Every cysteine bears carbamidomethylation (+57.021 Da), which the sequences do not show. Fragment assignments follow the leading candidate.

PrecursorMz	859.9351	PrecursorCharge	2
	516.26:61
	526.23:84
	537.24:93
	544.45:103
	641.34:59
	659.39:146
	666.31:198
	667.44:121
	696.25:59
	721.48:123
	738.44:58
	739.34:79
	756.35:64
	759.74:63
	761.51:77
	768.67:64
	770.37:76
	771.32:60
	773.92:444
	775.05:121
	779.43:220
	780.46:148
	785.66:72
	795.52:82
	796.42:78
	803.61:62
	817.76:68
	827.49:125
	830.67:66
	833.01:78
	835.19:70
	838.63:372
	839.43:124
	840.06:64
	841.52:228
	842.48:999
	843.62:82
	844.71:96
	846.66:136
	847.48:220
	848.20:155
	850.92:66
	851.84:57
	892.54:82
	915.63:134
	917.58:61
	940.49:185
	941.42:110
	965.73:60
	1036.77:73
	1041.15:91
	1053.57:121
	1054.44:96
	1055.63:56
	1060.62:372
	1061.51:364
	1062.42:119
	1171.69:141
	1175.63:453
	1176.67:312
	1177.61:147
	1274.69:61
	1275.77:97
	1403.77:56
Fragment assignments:
y4: 537.24
y5: 666.31
y6: 779.43
y7: 892.54
y9: 1060.62
y10: 1175.63
y11: 1274.69
y12: 1403.77
b6: 659.39
b7: 756.35
b8: 827.49
b9: 940.49
b10: 1053.57
y6-H2O: 761.51
b5-H2O: 526.23
b6-H2O: 641.34
b7-H2O: 738.44
b7-NH3: 739.34
a5: 516.26
precursor-H2O^2: 850.92
b9 iso1: 941.42
b10 iso1: 1054.44
y10 iso1: 1176.67
Proposed sequence: SLDEVDPALLETFNR (confidence 99%)
PTMs: none
Elemental formula: C75H119N19O27
Precursor mass error: +2.0 ppm
Matched intensity: 35%
Bonds covered: 9 of 14
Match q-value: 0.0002
Taxon: Ceratopteris richardii
Neutral mass: 1717.856 Da
Residues the ladder does not order: S1-D3, T12-R15

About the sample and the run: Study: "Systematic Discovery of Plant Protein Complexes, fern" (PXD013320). The sample was obtained from Ceratopteris richardii. Experimental condition: run type: fraction series; material: frond extract; extract: native extract, size exclusion chromatography. Proteins were digested with trypsin. Analysis was carried out on Orbitrap Fusion. MS2 resolution: low (0.5 m/z tolerance).